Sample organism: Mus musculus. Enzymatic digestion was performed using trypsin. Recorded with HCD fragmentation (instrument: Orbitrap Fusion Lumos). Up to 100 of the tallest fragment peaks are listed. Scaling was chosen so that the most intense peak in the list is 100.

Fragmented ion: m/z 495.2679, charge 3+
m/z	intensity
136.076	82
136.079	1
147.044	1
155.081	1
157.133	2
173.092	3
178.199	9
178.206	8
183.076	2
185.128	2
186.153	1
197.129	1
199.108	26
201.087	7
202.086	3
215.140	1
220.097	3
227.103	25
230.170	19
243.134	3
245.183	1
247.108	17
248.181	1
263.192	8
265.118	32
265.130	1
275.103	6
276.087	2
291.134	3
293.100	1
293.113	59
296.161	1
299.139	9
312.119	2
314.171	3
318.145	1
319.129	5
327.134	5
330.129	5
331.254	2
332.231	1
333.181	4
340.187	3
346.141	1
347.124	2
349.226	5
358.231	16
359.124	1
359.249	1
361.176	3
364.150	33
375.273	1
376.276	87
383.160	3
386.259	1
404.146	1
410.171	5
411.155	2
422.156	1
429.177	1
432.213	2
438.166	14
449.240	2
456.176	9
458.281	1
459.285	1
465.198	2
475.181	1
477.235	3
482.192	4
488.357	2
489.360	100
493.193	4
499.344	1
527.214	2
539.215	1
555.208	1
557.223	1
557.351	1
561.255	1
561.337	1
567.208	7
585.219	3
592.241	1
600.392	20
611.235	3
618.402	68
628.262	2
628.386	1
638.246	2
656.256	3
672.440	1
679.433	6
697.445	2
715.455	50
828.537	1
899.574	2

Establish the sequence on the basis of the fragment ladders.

At charge 3+, a precursor m/z of 495.2679 gives a neutral mass of 1482.782 Da.

The y series goes from the C-terminus, and its starting value is water plus a proton (19.018):
y1 376.276: +357.258 = K(+229.16)
y2 489.360: +113.084 = L/I
y3 618.402: +129.042 = E
y4 715.455: +97.053 = P
y5 828.537: +113.082 = L/I
y6 899.574: +71.037 = A
Whole peptide (MH+) minus the last y ion: 584.22 = an open gap

b series, N-terminal residue first, counted from a proton (1.007):
b2 293.113: +292.106 = perhaps E + Y (order unknown)
b3 456.176: +163.063 = Y
b4 585.219: +129.043 = E
b5 656.256: +71.037 = A

Result: <292.106>YEALPELK(+229.16), incomplete where a mass is shown. Mass does not tell L from I, so L stands for either.

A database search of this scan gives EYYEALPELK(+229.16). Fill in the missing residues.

The gap of 292.106 is EY, calculated 292.106.
Peptide mass: 1482.781 Da (calculated).

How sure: 0.99
Marked peaks:
y1	376.276
y2	489.360
y2++	245.183
y3	618.402
y4	715.455
y4++	358.231
y5	828.537
y6	899.574
b2	293.113
b3	456.176
b4	585.219
b5	656.256
y1-NH3	359.249
y3-H2O	600.392
y4-H2O	697.445
y4-H2O++	349.226
b2-H2O	275.103
b3-H2O	438.166
b4-H2O	567.208
b5-H2O	638.246
a2	265.118
a4	557.223
a5	628.262
internal-AL-CO	157.133
internal-EA-CO	173.092
internal-EA-H2O	183.076
internal-AL	185.128
internal-PE-CO	199.108
internal-EA	201.087
internal-EL-CO	215.140
internal-PE	227.103
internal-EL	243.134
internal-EAL-H2O	296.161
internal-YY-CO	299.139
internal-EAL	314.171
internal-YY	327.134
internal-LPE	340.187
internal-YEA-H2O	346.141
internal-YEA	364.150
internal-YEAL	477.235
internal-YYEA	527.214
imm(Y)	136.076
intact tag	230.170